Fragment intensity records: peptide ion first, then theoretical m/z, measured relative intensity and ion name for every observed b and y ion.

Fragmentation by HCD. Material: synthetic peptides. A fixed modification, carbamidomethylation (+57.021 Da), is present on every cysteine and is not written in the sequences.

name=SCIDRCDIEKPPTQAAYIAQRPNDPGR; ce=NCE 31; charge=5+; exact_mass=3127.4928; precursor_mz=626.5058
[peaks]
175.119 , 5.55 (y1)
232.140 , 0.38 (y2)
248.070 , 21.23 (b2)
271.144 , 0.52 (y7+++)
316.645 , 0.67 (b5++)
328.162 , 0.63 (y6++)
329.193 , 100.00 (y3)
361.154 , 1.06 (b3)
375.204 , 0.60 (y10+++)
406.212 , 1.08 (y7++)
429.558 , 0.67 (y11+++)
454.173 , 4.12 (b7++)
458.876 , 0.39 (b11+++)
470.241 , 4.00 (y8++)
476.181 , 0.42 (b4)
491.227 , 0.50 (b12+++)
505.760 , 20.45 (y9++)
510.716 , 0.86 (b8++)
524.910 , 0.71 (b13+++)
558.263 , 0.79 (y5)
562.302 , 16.03 (y10++)
567.596 , 0.81 (b14+++)
575.237 , 0.99 (b9++)
591.275 , 1.25 (b15+++)
617.987 , 23.79 (y17+++)
632.282 , 1.02 (b5)
639.284 , 0.48 (b10++)
643.834 , 21.48 (y11++)
655.316 , 3.14 (y6)
660.685 , 0.89 (y18+++)
679.352 , 12.15 (y12++)
687.811 , 0.83 (b11++)
703.699 , 0.50 (y19+++)
714.871 , 8.68 (y13++)
773.368 , 1.91 (b20+++)
778.900 , 2.98 (y14++)
779.736 , 0.59 (y21+++)
786.861 , 2.58 (b13++)
829.424 , 1.23 (y15++)
850.890 , 3.99 (b14++)
877.950 , 5.41 (y16++)
886.409 , 3.92 (b15++)
907.340 , 4.18 (b7)
921.927 , 3.63 (b16++)
923.456 , 1.09 (y24+++)
926.477 , 5.00 (y17++)
1003.459 , 1.40 (b17++)
1020.424 , 1.27 (b8)
1149.466 , 2.44 (b9)
1277.561 , 1.69 (b10)

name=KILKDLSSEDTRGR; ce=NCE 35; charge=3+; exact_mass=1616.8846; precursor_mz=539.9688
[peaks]
175.119 , 3.66 (y1)
194.624 , 0.40 (y3++)
232.140 , 2.85 (y2)
242.186 , 10.19 (b2)
245.148 , 43.55 (y4++)
302.662 , 3.96 (y5++)
355.270 , 4.07 (b3)
367.183 , 0.29 (y6++)
410.699 , 1.14 (y7++)
454.215 , 6.59 (y8++)
483.365 , 1.40 (b4)
489.289 , 8.83 (y4)
510.757 , 34.11 (y9++)
568.271 , 35.86 (y10++)
598.392 , 0.64 (b5)
604.316 , 1.99 (y5)
632.318 , 44.36 (y11++)
688.860 , 100.00 (y12++)
711.476 , 0.43 (b6)
733.359 , 0.76 (y6)
745.402 , 31.71 (y13++)
798.508 , 0.51 (b7)
820.391 , 1.08 (y7)
907.423 , 1.36 (y8)
1020.507 , 0.69 (y9)
1129.610 , 2.72 (b10)
1135.534 , 0.63 (y10)

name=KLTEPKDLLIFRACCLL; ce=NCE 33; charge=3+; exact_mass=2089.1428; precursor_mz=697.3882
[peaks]
132.102 , 100.00 (y1)
242.186 , 22.69 (b2)
245.186 , 61.98 (y2)
343.234 , 12.77 (b3)
405.217 , 7.63 (y3)
406.729 , 21.93 (b7++)
463.271 , 20.27 (b8++)
472.277 , 44.60 (b4)
519.813 , 15.05 (b9++)
727.940 , 11.46 (b12++)
792.385 , 17.95 (y6)
809.944 , 10.51 (y13++)
812.451 , 12.92 (b7)
843.474 , 23.95 (b14++)
923.489 , 57.84 (b15++)
924.989 , 9.95 (y15++)
925.535 , 15.06 (b8)
939.454 , 52.69 (y7)
980.031 , 16.29 (b16++)
1038.619 , 10.34 (b9)
1052.538 , 41.86 (y8)
1165.622 , 16.26 (y9)

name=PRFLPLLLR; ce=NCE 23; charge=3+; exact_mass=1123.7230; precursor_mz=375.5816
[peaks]
144.605 , 0.22 (y2++)
175.119 , 7.66 (y1)
201.118 , 2.60 (b3++)
201.147 , 3.93 (y3++)
254.161 , 4.39 (b2)
257.660 , 15.61 (b4++)
288.203 , 32.30 (y2)
306.187 , 75.44 (b5++)
306.216 , 33.57 (y5++)
362.729 , 8.80 (b6++)
401.230 , 16.59 (b3)
401.287 , 100.00 (y3)
419.271 , 2.46 (b7++)
514.314 , 73.10 (b4)
514.371 , 21.72 (y4)
611.424 , 37.26 (y5)
724.450 , 18.90 (b6)
837.535 , 0.76 (b7)

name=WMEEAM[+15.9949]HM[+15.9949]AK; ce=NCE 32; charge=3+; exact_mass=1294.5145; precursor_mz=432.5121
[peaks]
147.113 , 57.86 (y1)
218.150 , 34.08 (y2)
251.626 , 28.12 (y4++)
360.662 , 13.55 (y6++)
365.185 , 62.89 (y3)
425.183 , 9.81 (y7++)
489.705 , 12.39 (y8++)
502.244 , 100.00 (y4)
555.225 , 28.00 (y9++)
649.280 , 9.44 (y5)
720.317 , 20.89 (y6)
849.359 , 13.71 (y7)
978.402 , 7.12 (y8)

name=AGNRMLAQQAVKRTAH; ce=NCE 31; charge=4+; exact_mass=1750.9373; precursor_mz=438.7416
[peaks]
129.066 , 8.95 (b2)
156.077 , 41.48 (y1)
227.114 , 3.17 (y2)
242.635 , 0.63 (y4++)
265.629 , 3.45 (b5++)
304.179 , 1.07 (y8+++)
306.682 , 4.20 (y5++)
322.171 , 5.66 (b6++)
328.162 , 7.91 (y3)
346.865 , 2.03 (y9+++)
356.217 , 8.67 (y6++)
357.689 , 4.69 (b7++)
370.544 , 3.14 (y10+++)
391.735 , 24.54 (y7++)
399.210 , 17.43 (b4)
421.719 , 3.53 (b8++)
455.764 , 23.80 (y8++)
484.263 , 8.47 (y4)
485.748 , 2.17 (b9++)
503.953 , 3.43 (y13+++)
519.794 , 19.82 (y9++)
530.250 , 25.00 (b5)
541.967 , 28.86 (y14+++)
555.312 , 82.13 (y10++)
560.974 , 100.00 (y15+++)
611.854 , 8.93 (y11++)
612.358 , 24.35 (y5)
643.334 , 26.27 (b6)
677.375 , 2.32 (y12++)
711.426 , 12.71 (y6)
714.372 , 17.65 (b7)
755.425 , 2.48 (y13++)
763.423 , 4.54 (b14++)
782.463 , 15.20 (y7)
842.430 , 3.81 (b8)
910.522 , 5.36 (y8)
970.489 , 1.09 (b9)

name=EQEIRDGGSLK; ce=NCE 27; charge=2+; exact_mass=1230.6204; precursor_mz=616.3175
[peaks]
147.113 , 89.65 (y1)
258.108 , 15.95 (b2)
260.197 , 29.81 (y2)
347.229 , 4.46 (y3)
387.151 , 14.61 (b3)
423.246 , 18.87 (y8++)
461.272 , 66.26 (y5)
486.723 , 10.63 (b9++)
487.767 , 11.36 (y9++)
551.796 , 73.97 (y10++)
576.299 , 13.75 (y6)
656.336 , 8.31 (b5)
732.400 , 14.04 (y7)
771.363 , 64.36 (b6)
845.484 , 22.01 (y8)
885.406 , 5.33 (b8)
972.438 , 46.24 (b9)
974.527 , 34.23 (y9)
1085.522 , 100.00 (b10)

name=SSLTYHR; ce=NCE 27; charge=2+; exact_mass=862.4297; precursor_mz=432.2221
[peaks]
175.071 , 17.47 (b2)
175.119 , 15.10 (y1)
288.155 , 3.31 (b3)
288.648 , 8.42 (y4++)
312.178 , 13.33 (y2)
345.190 , 29.74 (y5++)
388.706 , 15.84 (y6++)
389.203 , 10.22 (b4)
475.241 , 40.89 (y3)
576.289 , 100.00 (y4)
689.373 , 41.28 (y5)
776.405 , 5.45 (y6)

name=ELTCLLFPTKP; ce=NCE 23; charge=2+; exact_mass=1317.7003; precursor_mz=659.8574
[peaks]
116.071 , 21.12 (y1)
243.134 , 10.46 (b2)
244.166 , 13.53 (y2)
344.182 , 4.65 (b3)
345.213 , 3.08 (y3)
442.266 , 100.00 (y4)
488.270 , 5.80 (y8++)
504.212 , 3.45 (b4)
538.794 , 14.27 (y9++)
589.334 , 51.46 (y5)
602.326 , 2.38 (b10++)
617.296 , 12.09 (b5)
702.419 , 21.96 (y6)
730.380 , 23.61 (b6)
815.503 , 11.18 (y7)
877.449 , 36.08 (b7)
974.502 , 1.91 (b8)
975.533 , 13.50 (y8)
1075.549 , 8.15 (b9)
1076.581 , 24.87 (y9)
1203.644 , 7.47 (b10)

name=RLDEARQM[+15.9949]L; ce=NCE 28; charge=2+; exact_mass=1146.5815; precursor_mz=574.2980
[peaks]
270.192 , 7.63 (b2)
279.137 , 7.12 (y2)
371.204 , 21.03 (b6++)
385.219 , 100.00 (b3)
407.196 , 6.77 (y3)
435.233 , 11.44 (b7++)
508.751 , 26.32 (b8++)
514.262 , 63.62 (b4)
585.299 , 9.58 (b5)
634.334 , 52.64 (y5)
741.400 , 10.73 (b6)
763.377 , 76.81 (y6)
878.404 , 16.06 (y7)
991.488 , 16.43 (y8)